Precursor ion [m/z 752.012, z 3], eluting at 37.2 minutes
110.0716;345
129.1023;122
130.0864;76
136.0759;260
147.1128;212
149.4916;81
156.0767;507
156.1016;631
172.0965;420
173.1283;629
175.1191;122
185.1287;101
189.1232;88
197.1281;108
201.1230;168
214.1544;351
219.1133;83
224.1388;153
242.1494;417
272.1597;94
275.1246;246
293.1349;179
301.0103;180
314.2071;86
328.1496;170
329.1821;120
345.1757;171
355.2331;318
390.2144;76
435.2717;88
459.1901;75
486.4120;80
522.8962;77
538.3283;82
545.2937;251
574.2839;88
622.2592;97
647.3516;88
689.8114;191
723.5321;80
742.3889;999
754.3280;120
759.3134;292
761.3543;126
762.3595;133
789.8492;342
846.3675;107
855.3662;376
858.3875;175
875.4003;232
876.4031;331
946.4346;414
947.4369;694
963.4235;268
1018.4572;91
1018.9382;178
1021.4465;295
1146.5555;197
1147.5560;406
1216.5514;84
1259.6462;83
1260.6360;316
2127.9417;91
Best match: SLQK[Lactyl]M[Oxidation]AESGNVYVHDVDHH [90%]
Formula: C95H144N28O34S | Monoisotopic mass: 2253.0120 Da | Cleavages seen: 11 of 18 | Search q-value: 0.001 | Peptide ends: one end was not made by the enzyme
Ion assignments: 156.0767 = y1, 293.1349 = y2, 622.2592 = y5, 759.3134 = y6, 858.3875 = y7, 1021.4465 = y8, 689.8114 = y12^2, 754.3280 = y13^2, 789.8492 = y14^2, 963.4235 = y16^2, 201.1230 = b2, 329.1821 = b3, 876.4031 = b7, 275.1246 = y2-H2O, 1018.4572 = y17-H2O^2, 1018.9382 = y17-NH3^2, 1216.5514 = b11-NH3, 173.1283 = a2, 110.0716 = imm(H), 136.0759 = imm(Y)

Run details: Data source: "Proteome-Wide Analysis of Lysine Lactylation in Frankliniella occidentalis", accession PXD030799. Derived from Frankliniella sp. BIOUG14947-G11. Experimental condition: material: whole insect; extract: anti-lactyllysine immunoaffinity enrichment. The proteins were cleaved with trypsin. These are HCD spectra acquired on Q Exactive HF.